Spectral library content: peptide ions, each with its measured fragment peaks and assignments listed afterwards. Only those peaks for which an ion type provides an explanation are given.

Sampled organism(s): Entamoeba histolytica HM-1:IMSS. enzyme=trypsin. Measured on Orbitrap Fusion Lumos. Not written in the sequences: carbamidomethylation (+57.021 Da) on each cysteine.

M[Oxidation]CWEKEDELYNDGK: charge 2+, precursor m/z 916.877
(159.092 29) <Imm-W>
(186.124 13) <y2-H2O+>
(204.134 100) <y2+>
(244.075 23) <b2-CH4SO+>
(280.079 9) <a2+>
(301.150 7) <y3-H2O+>
(308.073 62) <b2+>
(316.131 10) <int WE>
(319.161 56) <y3+>
(416.178 17) <y4-NH3+>
(430.154 13) <b3-CH4SO+>
(433.204 61) <y4+>
(494.152 39) <b3+>
(579.241 9) <y5-NH3+>
(596.267 52) <y5+>
(623.195 18) <b4+>
(709.351 22) <y6+>
(763.343 13) <y12++>
(763.842 14) <y12++ 13C>
(816.334 9) <b6-CH4SO+>
(838.390 17) <y7+>
(880.329 9) <b6+>
(884.875 66) <parent-CH4SO++>
(907.866 8) <parent-H2O++>
(908.368 12) <parent-NH3++>
(953.420 29) <y8+>
(995.358 13) <b7+>
(1060.400 10) <b8-CH4SO+>
(1064.454 8) <y9-H2O+>
(1082.463 39) <y9+>
(1124.403 16) <b8+>
(1173.490 9) <b9-CH4SO+>
(1210.560 44) <y10+>
(1237.488 14) <b9+>
(1321.588 11) <y11-H2O+>
(1322.580 12) <y11-NH3+>
(1339.601 30) <y11+>
(1400.549 8) <b10+>
(1525.678 26) <y12+>
(1526.686 27) <y12+ 13C>
(1565.621 8) <b12-CH4SO+>
Match confidence: high, 99%

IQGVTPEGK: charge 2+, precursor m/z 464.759
(101.071 5) <Imm-Q>
(101.107 10) <Imm-K>
(129.102 75) <y1-H2O+>
(130.086 12) <y1-NH3+>
(147.113 20) <y1+>
(187.108 12) <y2-NH3+>
(204.134 12) <y2+>
(225.124 7) <b2-NH3+>
(242.150 12) <b2+>
(399.211 13) <y8-H2O++>
(430.230 41) <y4+>
(531.279 11) <y5+>
(687.374 100) <y7+>
(798.397 14) <y8-NH3+>
(815.427 5) <y8+>
Match confidence: high, 99%

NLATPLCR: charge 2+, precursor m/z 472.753
(133.043 4) <Imm-C(cam)>
(155.082 3) <int AT-H2O>
(173.092 4) <int AT>
(175.119 16) <y1+>
(185.128 3) <int LA>
(200.139 96) <a2+>
(211.108 5) <b2-NH3+>
(228.134 42) <b2+>
(273.147 8) <y4++>
(282.145 5) <b3-NH3+>
(299.172 15) <b3+>
(314.665 3) <y5-H2O++>
(318.123 6) <y2-NH3+>
(335.149 3) <y2+>
(350.184 4) <y6-H2O++>
(448.233 4) <y3+>
(528.260 10) <y4-NH3+>
(545.286 55) <y4+>
(646.333 41) <y5+>
(699.360 13) <y6-H2O+>
(717.370 100) <y6+>
Match confidence: high, 99%

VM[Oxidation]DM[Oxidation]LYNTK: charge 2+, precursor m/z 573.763
(129.102 100) <y1-H2O+>
(130.086 21) <y1-NH3+>
(136.076 27) <Imm-Y>
(147.113 51) <y1+>
(183.113 21) <b2-CH4SO+>
(247.111 27) <b2+>
(248.160 32) <y2+>
(298.140 13) <b3-CH4SO+>
(345.177 12) <y3-NH3+>
(362.138 18) <b3+>
(362.204 45) <y3+>
(376.154 15) <int DM[Oxidation]L>
(410.105 8) <int M[Oxidation]DM[Oxidation]>
(492.228 19) <y8-CH4SO++>
(509.174 7) <b4+>
(524.229 10) <y8++>
(525.267 34) <y4+>
(541.763 24) <parent-CH4SO++>
(638.349 28) <y5+>
(721.387 10) <y6-CH4SO+>
(785.392 17) <y6+>
(836.413 66) <y7-CH4SO+>
(900.413 52) <y7+>
(983.450 28) <y8-CH4SO+>
(1047.447 13) <y8+>
Match confidence: high, 99%